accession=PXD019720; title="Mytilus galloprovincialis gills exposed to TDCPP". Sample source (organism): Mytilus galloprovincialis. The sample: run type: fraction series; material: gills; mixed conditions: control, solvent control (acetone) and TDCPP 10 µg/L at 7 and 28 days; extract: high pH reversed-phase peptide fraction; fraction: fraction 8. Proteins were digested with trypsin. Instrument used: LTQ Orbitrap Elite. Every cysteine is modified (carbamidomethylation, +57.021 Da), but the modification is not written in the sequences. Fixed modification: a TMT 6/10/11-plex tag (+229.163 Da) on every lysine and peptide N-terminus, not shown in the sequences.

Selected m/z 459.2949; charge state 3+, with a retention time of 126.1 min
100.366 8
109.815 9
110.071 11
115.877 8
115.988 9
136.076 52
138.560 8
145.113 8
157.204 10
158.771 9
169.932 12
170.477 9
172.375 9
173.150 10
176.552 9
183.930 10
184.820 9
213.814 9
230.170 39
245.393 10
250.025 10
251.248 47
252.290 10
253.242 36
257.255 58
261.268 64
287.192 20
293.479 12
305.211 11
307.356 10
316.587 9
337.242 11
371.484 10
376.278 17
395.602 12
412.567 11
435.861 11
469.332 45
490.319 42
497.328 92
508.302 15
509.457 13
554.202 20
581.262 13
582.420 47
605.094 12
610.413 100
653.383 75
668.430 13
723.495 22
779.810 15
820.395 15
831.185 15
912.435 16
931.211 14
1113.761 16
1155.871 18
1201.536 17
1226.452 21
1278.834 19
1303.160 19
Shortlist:
1) GPLIIYNK [near certain, 99%]
Molecular formula: C60[13C]8H112N12[15N]2O15
Mass error: -0.9 ppm
Share of listed intensity explained: 42%
Cleavages seen: 6 of 7
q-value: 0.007
Precursor neutral mass: 1374.863 Da
Fragment ions:
376.278	y1
490.319	y2
653.383	y3
287.192	b1
497.328	b3
610.413	b4
723.495	b5
469.332	a3
582.420	a4
136.076	immonium Y
230.170	cleaved tag